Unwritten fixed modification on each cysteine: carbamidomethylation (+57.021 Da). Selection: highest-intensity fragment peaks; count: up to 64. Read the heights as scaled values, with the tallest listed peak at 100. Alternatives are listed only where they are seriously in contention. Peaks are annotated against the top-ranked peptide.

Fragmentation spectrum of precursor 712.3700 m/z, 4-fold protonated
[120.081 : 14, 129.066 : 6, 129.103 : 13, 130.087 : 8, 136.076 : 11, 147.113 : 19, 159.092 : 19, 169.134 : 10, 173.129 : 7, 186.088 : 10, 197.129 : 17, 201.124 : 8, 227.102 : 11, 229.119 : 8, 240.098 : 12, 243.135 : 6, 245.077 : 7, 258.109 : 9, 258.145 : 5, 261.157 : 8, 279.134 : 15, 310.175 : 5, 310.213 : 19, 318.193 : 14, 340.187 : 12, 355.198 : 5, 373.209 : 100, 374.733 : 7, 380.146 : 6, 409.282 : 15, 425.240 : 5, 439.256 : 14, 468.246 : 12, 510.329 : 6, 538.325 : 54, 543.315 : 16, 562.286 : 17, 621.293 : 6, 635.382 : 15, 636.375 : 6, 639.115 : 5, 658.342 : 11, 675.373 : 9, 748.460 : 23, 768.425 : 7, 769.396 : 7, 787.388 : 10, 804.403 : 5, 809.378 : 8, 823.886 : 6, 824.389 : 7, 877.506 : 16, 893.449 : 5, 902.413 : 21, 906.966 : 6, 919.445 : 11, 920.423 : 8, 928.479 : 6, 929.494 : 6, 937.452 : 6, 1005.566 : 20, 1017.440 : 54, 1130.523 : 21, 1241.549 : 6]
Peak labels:
147.113 → y1
373.209 → y3
543.315 → y5
658.342 → y6
787.388 → y7
902.413 → y8
1017.440 → y9
1130.523 → y10
129.103 → y1-18
130.087 → y1-17
258.145 → y2-18
355.198 → y3-18
1241.549 → y11-17
340.187 → b3-18
310.213 → internal-PVI
409.282 → internal-PVIV
439.256 → internal-IVEP
468.246 → internal-PLEQ
538.325 → internal-PVIVE
635.382 → internal-PVIVEP
Ranking:
1. [Acetyl]-LTTTPRPVIVEPLEQLDDEDGLPEK (fairly high)
Elemental formula: C125H204N30O45
Intensity explained: 51%
Protein match: Splicing factor, proline- and glutamine-rich (SFPQ, P23246)
Position in protein: 438-462
Precursor neutral mass: 2845.451 Da
Order taken from the database: L1-Q15, G21-L22, P23-E24

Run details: The sample is from Homo sapiens. The fragments were produced by HCD.